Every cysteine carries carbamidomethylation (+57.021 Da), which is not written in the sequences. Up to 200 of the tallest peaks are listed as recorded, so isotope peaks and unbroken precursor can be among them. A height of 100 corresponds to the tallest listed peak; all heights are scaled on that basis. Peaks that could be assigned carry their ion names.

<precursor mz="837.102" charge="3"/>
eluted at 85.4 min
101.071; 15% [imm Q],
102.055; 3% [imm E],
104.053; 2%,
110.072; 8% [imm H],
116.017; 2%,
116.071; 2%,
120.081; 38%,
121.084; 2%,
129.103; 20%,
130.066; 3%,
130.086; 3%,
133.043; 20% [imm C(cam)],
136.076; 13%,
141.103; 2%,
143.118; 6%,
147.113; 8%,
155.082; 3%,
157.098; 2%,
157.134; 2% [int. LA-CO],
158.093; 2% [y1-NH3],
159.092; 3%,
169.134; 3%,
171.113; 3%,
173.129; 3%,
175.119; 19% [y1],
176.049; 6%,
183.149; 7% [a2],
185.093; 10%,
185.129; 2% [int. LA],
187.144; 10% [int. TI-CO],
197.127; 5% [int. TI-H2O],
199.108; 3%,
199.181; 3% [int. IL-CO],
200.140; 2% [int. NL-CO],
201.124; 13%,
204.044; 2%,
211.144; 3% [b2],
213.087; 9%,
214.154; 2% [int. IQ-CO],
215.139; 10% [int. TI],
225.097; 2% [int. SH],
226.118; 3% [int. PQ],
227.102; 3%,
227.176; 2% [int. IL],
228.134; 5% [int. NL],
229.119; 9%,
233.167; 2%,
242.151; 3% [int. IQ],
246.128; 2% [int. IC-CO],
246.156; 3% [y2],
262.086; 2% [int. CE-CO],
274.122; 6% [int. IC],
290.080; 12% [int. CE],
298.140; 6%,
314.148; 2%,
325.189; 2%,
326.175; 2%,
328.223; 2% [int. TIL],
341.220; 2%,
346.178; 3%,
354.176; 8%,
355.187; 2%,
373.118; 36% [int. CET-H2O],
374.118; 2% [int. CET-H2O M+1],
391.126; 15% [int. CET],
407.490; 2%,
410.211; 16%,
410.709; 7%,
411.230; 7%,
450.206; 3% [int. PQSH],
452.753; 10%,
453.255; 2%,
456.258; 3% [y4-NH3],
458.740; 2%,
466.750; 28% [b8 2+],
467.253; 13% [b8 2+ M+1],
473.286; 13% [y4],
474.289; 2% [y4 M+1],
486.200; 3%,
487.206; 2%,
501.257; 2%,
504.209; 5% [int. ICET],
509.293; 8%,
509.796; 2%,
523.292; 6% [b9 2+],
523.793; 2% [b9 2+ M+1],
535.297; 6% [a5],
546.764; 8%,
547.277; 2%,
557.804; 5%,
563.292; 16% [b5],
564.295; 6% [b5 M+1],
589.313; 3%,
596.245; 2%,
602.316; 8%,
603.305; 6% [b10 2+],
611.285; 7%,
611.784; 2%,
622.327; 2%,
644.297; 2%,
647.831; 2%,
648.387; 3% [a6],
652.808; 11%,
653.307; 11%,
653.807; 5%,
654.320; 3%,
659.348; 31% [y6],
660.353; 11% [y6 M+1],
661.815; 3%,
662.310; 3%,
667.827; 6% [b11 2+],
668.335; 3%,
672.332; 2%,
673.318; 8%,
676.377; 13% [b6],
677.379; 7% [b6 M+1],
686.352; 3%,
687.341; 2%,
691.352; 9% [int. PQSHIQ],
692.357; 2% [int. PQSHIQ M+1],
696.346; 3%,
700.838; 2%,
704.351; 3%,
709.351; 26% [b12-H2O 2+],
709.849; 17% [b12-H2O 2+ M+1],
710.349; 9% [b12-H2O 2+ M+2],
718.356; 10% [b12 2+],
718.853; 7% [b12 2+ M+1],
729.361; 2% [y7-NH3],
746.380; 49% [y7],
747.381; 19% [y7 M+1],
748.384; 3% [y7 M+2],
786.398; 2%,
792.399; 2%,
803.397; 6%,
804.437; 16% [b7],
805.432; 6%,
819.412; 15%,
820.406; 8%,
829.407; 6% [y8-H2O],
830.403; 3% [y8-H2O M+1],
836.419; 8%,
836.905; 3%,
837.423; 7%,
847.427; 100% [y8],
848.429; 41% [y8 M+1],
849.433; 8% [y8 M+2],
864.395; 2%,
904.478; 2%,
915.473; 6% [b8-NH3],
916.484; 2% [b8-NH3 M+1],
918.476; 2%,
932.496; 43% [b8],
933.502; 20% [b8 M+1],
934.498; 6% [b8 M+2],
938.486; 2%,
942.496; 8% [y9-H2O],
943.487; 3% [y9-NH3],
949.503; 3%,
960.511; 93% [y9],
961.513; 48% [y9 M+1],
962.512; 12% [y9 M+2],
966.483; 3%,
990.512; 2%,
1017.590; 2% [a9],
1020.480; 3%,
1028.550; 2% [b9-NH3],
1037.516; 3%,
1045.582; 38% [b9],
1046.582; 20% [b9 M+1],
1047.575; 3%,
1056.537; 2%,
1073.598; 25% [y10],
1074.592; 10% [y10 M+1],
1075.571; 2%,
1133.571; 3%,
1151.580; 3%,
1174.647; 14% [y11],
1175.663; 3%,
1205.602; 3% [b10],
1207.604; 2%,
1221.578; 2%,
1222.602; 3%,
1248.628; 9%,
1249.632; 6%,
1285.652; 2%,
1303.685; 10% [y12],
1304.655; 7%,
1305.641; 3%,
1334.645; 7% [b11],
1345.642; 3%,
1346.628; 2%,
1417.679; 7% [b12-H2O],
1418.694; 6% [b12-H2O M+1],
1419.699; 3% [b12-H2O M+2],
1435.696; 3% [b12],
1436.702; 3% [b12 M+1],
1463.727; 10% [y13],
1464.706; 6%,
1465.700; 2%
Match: IPQSHIQQICETILTSGENLAR picked at isotope +1
Match confidence: probable
PTMs: only the fixed ones
Chemical formula: C106H178N32O36S
Theoretical neutral mass: 2507.2802 Da
Explained intensity: 69%
From protein: Glutathione S-transferase LANCL1 (LANCL1, O43813)
Protein positions: 174-195
Measured neutral mass: 2508.284 Da (M+1 peak)

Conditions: Sample species: Homo sapiens. Recorded for this sample: material: liver tissue; method: LC-MS/MS, Q Exactive HF. The peptides come from proteins digested with trypsin. Frag. method: HCD.